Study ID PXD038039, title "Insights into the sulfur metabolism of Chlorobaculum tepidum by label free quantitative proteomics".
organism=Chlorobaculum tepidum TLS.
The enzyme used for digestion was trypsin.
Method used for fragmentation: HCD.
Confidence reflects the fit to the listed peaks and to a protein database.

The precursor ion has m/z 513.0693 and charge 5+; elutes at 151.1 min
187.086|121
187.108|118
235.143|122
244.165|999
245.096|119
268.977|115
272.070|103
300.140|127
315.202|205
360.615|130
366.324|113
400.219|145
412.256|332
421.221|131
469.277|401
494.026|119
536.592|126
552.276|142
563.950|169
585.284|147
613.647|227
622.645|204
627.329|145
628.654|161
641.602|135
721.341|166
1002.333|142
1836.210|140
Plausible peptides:
1) SVLHHEHHQQKPM[+15.9949]FLQVGPAPK (confidence 90%)
Chemical formula: C115H177N35O30S; Monoisotopic mass: 2560.3121 Da; Mass error: -0.8 ppm; Explained intensity: 47%; Bonds covered: 6 of 21; Protein's organism: Chlorobaculum tepidum; Neutral mass: 2560.310 Da; Residues whose order the peaks leave open: S1-V2, L3-L15, Q16-V17, P21-K22
Ion assignments: 187.108 b_2, 235.143 y_5²⁺, 244.165 y_2, 245.096 internal PM[+15.9949], 315.202 y_3, 412.256 y_4, 469.277 y_5, 622.645 b_15³⁺